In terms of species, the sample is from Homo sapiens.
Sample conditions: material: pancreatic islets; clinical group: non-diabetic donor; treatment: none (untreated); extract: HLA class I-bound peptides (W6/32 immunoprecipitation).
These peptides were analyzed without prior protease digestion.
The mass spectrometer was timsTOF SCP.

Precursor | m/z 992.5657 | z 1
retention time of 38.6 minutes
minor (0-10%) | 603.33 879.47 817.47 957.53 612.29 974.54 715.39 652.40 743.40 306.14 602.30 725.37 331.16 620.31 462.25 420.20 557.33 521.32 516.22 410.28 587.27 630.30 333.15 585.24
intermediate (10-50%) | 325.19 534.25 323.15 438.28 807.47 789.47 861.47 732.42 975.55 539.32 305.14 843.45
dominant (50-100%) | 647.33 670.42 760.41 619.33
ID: GQHPNIITL
Match confidence: secure
PTMs: none; Elemental formula: C44H73N13O13; Bonds covered: 7 of 8; Residues the ladder does not order: G1-Q2
Peak identities:
670.42 y6
807.47 y7
323.15 b3
420.20 b4
534.25 b5
647.33 b6
760.41 b7
861.47 b8
652.40 y6-H2O
789.47 y7-H2O
630.30 b6-NH3
743.40 b7-NH3
843.45 b8-H2O
619.33 a6
732.42 a7
974.54 parent-H2O
325.19 internal PNI
438.28 internal PNII
462.25 internal HPNI
539.32 internal PNIIT